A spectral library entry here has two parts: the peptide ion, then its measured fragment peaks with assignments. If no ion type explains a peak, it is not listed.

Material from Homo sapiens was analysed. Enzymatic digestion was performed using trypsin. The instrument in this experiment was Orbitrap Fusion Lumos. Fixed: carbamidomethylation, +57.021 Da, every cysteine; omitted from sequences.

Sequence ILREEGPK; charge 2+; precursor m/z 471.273
102.055 21 imm. E
129.102 42 y1-H2O
130.086 14 y1-NH3
147.111 13 y1
199.180 19 a2
226.154 19 y2-H2O
244.165 31 y2
301.187 42 y3
430.227 17 y4
641.365 44 b5
698.379 100 b6
828.454 27 y7
Match probability: 99%